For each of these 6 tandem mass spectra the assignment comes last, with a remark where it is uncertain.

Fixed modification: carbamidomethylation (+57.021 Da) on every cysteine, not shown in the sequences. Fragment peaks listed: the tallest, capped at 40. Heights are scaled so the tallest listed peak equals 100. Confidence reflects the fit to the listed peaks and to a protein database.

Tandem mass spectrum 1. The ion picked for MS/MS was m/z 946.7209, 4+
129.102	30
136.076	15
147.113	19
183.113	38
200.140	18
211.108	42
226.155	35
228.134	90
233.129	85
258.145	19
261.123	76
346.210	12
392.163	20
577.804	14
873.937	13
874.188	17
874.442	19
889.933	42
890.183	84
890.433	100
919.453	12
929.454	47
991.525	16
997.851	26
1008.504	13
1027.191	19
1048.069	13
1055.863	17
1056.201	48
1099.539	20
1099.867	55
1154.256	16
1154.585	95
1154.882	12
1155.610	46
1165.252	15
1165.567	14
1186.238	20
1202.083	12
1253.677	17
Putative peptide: INPYMSSPCHIEM(+15.99)ILTEKEQIVPKPEEEVAQK
Conf.: 45%
Runners-up: INPYM(+15.99)SSPCHIEMILTEKEQIVPKPEEEVAQK, 45%
Positional isomers that this scan does not fully resolve.
Fragment matches for the leading candidate:
890.433 → y30++++ 2nd isotope
1154.585 → y10+
228.134 → b2+
890.183 → y30++++ isotope
1099.867 → y28+++ isotope
1056.201 → y27+++ isotope
929.454 → y8+
211.108 → b2-NH3+
889.933 → y30++++
129.102 → y1-H2O+
997.851 → y25+++
1186.238 → y30+++
392.163 → int PYM
1099.539 → y28+++
147.113 → y1+
258.145 → y2-NH3+
200.140 → a2+
1253.677 → y11+
1055.863 → y27+++
991.525 → y17++
136.076 → imm. Y
577.804 → y10++
1048.069 → y18++
346.210 → y3+

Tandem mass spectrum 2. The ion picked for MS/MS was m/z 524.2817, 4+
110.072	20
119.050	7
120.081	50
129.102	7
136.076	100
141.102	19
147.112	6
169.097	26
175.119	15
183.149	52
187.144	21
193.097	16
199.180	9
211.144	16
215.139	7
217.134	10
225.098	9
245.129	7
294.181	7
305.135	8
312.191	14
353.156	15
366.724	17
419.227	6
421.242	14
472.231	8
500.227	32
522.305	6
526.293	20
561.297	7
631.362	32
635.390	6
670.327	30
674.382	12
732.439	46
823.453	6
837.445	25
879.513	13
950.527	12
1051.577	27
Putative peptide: HSQFIGYPITLYLEKER
Conf.: 99%
Fragment matches:
136.076 → imm. Y
183.149 → int PI-CO
120.081 → imm. F
631.362 → y10++
500.227 → b4+
670.327 → b6+
1051.577 → y8+
837.445 → y6+
187.144 → int IT-CO
526.293 → y8++
110.072 → imm. H
211.144 → int PI
353.156 → b3+
175.119 → y1+
312.191 → int PIT
421.242 → y10+++
674.382 → y5+
950.527 → y7+
225.098 → b2+
472.231 → a4+
215.139 → int IT
561.297 → y4+
294.181 → int PIT-H2O
419.227 → y6++

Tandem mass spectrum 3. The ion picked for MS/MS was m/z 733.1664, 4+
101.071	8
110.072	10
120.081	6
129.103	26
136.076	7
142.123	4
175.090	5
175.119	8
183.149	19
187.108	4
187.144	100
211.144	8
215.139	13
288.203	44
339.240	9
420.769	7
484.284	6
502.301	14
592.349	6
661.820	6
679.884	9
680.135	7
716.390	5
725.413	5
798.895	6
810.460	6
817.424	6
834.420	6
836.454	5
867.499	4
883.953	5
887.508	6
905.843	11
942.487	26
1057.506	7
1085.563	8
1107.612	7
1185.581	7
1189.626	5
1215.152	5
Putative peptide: TIPIKYPLKEIVVIHQDPEALEDIR
Conf.: 90%
Fragment matches:
187.144 → a2+
288.203 → y2+
942.487 → y8+
183.149 → int IP-CO
502.301 → int PIKY
215.139 → b2+
905.843 → y23+++
110.072 → imm. H
339.240 → int PIK
211.144 → int IP
101.071 → imm. Q
175.119 → y1+
1107.612 → b19++
136.076 → imm. Y
1057.506 → y9+
1185.581 → y10+
661.820 → y11++
592.349 → b10++
817.424 → y14++
716.390 → y6+

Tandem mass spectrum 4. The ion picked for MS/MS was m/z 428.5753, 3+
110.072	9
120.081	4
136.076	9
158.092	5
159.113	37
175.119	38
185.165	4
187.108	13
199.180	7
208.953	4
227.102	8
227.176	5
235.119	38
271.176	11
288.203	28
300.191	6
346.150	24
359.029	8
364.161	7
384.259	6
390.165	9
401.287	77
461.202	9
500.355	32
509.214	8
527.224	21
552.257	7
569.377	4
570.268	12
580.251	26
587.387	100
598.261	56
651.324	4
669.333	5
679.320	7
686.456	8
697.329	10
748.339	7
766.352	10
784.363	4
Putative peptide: HPEYAVSVLLR
Conf.: 99%
Fragment matches:
587.387 → y5+
401.287 → y3+
598.261 → b5+
175.119 → y1+
235.119 → b2+
159.113 → int VS-CO
500.355 → y4+
288.203 → y2+
580.251 → b5-H2O+
346.150 → b3-H2O+
527.224 → b4+
187.108 → int VS
570.268 → a5+
271.176 → y2-NH3+
766.352 → b7-H2O+
697.329 → b6+
390.165 → int PEY
110.072 → imm. H
461.202 → int PEYA
136.076 → imm. Y
509.214 → b4-H2O+
686.456 → y6+
227.102 → int PE
364.161 → b3+
199.180 → int LL-CO
679.320 → b6-H2O+
384.259 → y3-NH3+
300.191 → int SVL
669.333 → a6+
158.092 → y1-NH3+
227.176 → int LL
569.377 → y5-H2O+
784.363 → b7+

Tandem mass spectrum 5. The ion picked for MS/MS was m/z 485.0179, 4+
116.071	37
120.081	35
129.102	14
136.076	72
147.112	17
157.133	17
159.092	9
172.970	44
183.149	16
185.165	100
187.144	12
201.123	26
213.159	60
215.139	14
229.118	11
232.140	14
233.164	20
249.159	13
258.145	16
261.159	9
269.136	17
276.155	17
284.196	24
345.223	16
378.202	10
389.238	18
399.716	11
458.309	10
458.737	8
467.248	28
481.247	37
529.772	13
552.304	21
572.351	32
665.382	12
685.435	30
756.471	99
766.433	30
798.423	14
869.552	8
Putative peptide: KHSQFIGYPITLYLEK
Conf.: 99%
Fragment matches:
136.076 → imm. Y
481.247 → b4+
120.081 → imm. F
766.433 → y6+
552.304 → y4+
389.238 → y3+
147.112 → y1+
276.155 → y2+
258.145 → y2-H2O+
129.102 → y1-H2O+
798.423 → b7+
529.772 → b9++
665.382 → y5+
399.716 → b7++
378.202 → int TLY

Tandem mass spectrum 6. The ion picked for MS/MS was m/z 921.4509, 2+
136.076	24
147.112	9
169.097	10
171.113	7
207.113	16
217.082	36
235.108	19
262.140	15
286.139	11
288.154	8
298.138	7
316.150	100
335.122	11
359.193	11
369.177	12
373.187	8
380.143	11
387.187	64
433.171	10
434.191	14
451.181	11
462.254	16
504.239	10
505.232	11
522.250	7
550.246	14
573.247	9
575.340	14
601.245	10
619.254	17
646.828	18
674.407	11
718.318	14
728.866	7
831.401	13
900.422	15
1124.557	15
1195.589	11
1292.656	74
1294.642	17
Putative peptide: TDVAYPAGFMDVISIDK
Conf.: 99%
Fragment matches:
316.150 → b3+
1292.656 → y12+
387.187 → b4+
217.082 → b2+
136.076 → imm. Y
235.108 → int AY
646.828 → y12++
619.254 → int PAGFMD
462.254 → y4+
207.113 → int AY-CO
262.140 → y2+
1124.557 → y10+
550.246 → b5+
575.340 → y5+
369.177 → b4-H2O+
359.193 → a4+
1195.589 → y11+
674.407 → y6+
286.139 → int DVA
169.097 → int PA
147.112 → y1+
373.187 → int PAGF
288.154 → a3+
298.138 → b3-H2O+
171.113 → int VA

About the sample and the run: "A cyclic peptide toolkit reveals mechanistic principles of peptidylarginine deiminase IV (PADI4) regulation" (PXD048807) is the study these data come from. The specimen is from Mus musculus. Proteolysis was carried out with trypsin. Mass spectrometer Q Exactive, fragmentation HCD.